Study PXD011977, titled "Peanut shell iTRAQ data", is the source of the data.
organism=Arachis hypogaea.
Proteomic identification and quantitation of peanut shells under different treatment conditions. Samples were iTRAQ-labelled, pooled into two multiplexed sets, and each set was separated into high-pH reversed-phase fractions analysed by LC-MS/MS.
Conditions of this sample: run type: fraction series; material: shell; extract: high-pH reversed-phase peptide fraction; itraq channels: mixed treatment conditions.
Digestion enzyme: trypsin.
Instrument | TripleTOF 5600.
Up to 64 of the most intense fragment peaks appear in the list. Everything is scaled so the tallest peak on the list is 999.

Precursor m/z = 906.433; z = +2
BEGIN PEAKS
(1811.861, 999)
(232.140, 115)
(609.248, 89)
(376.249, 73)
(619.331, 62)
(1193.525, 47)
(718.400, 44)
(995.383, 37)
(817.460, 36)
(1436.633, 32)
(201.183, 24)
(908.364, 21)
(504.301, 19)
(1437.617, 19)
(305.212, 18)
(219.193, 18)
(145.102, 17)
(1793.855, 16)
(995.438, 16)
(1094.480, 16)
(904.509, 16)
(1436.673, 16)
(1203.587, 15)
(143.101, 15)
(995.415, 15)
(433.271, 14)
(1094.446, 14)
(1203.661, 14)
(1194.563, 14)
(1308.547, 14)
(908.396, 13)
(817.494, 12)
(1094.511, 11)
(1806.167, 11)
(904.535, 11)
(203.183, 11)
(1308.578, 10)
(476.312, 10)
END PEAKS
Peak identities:
- 232.140: y2+
- 609.248: y5+
- 908.364: y8+
- 995.383: y9+
- 1094.446: y10+
- 1193.525: y11+
- 1308.547: y12+
- 1436.633: y14+
- 376.249: b1+
- 433.271: b2+
- 504.301: b3+
- 619.331: b4+
- 718.400: b5+
- 817.460: b6+
- 904.509: b7+
- 476.312: a3+
- 1811.861: precursor+
- 305.212: tag ion
Plausible peptides:
1. [iTRAQ8plex]-AGADVVSPSDMMDGR	0.99
PTMs: an iTRAQ 8-plex tag on the N-terminus | Elemental formula: C66[13C]7H122N21[15N]O27S2 | Explained intensity: 85% | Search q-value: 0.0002 | Residues whose order the peaks leave open: P8-D10, M11-D13, G14-R15